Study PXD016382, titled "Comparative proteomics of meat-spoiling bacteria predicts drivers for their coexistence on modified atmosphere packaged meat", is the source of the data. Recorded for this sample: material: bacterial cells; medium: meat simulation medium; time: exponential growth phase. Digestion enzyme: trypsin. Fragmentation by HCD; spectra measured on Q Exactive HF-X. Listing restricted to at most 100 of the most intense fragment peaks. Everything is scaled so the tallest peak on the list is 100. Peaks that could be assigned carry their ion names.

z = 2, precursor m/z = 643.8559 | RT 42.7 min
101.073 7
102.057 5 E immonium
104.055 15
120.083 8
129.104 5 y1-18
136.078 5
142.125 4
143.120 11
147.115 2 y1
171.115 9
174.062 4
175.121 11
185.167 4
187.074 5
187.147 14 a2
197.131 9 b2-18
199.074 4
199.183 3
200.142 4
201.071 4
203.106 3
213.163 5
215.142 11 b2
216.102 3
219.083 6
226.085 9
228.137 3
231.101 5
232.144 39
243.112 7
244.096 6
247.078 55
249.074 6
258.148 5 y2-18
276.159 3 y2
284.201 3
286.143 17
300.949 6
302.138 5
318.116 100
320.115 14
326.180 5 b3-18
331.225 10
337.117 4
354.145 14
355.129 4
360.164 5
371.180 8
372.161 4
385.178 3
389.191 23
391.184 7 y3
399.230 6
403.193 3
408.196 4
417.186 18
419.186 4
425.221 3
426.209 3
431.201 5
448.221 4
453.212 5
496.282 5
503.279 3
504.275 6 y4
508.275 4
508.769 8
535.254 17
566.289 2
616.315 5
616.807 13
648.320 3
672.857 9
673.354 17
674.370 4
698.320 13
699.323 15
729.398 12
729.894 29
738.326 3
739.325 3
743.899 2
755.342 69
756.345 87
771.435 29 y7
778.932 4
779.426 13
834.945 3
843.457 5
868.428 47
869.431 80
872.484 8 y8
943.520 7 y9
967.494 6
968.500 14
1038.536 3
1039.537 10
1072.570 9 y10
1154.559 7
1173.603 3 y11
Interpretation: ITEATPGILDEK (prob. 90%)
Modifications: none
Formula: C56H95N13O21
Theoretical neutral mass: 1285.6765 Da
Matched intensity: 11%
Bonds covered: 9 of 11
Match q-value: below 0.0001
Species: Carnobacterium divergens
Neutral mass: 1285.697 Da
Another precursor seems to contribute: MDAVLGYSTDGR (2+, m/z 642.81): y1 175.12, y2 232.14, b2 247.08, b3 318.12, b4 417.19, y4 448.22, y5 535.25, y6 698.32, y7 755.34, y8 868.43, y9 967.49, y10 1038.54